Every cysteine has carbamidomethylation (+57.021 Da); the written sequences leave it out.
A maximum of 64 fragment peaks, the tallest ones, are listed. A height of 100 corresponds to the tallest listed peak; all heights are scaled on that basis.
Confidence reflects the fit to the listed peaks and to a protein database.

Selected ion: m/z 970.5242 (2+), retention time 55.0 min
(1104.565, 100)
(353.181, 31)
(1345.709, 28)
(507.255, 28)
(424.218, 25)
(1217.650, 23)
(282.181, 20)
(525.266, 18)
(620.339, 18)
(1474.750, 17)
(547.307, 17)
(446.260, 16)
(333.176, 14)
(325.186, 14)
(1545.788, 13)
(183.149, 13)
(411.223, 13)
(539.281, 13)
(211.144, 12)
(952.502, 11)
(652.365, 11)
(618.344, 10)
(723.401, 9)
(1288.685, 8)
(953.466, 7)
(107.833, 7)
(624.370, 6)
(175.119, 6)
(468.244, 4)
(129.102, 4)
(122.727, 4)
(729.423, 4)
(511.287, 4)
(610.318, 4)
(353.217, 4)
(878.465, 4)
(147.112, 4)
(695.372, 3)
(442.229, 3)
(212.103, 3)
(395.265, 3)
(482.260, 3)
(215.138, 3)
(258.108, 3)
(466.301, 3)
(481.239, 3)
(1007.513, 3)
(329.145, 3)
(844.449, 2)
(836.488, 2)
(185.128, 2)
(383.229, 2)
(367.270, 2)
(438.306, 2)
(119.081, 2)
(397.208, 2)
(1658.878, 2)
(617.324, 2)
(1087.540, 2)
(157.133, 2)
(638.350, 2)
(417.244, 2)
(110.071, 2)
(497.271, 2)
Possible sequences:
- IAPLAEGALPYNLAELQ[+0.9840]R [0.80]
- IAPLAEGALPYN[+0.9840]LAELQR [0.15]
Positional isomers that this scan does not fully resolve.
Source protein: Electrogenic aspartate/glutamate antiporter SLC25A12, mitochondrial (SLC25A12, O75746); Protein positions: 292-309; Species: Homo sapiens; Measured neutral mass: 1939.034 Da
Peaks accounted for, taking the likeliest candidate:
ion	m/z
a2	157.133
y1	175.119
PL-CO internal	183.149
b2	185.128
PL internal	211.144
AEG internal	258.108
b3	282.181
AEGA internal	329.145
APLA internal	353.217
a4	367.270
b4	395.265
PLAE internal	411.223
y3	417.244
a5	438.306
b5	466.301
PLAEG internal	468.244
PLAEGA internal	539.281
y5	617.324
a7	624.370
b7	652.365
b8	723.401
b9	836.488
y7	844.449
y16++	878.465
y8	1007.513
y9-NH3	1087.540
y9	1104.565
y10	1217.650
y11	1288.685
y12	1345.709
y13	1474.750
y14	1545.788
y15	1658.878

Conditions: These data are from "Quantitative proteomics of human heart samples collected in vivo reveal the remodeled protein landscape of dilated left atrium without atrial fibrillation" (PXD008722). The sample was taken from Homo sapiens. Experimental condition: material: right atrium biopsy; clinical group: mitral valve regurgitation; fraction: 11. The enzyme used for digestion was trypsin. Fragment spectra were generated by HCD and measured on Q Exactive.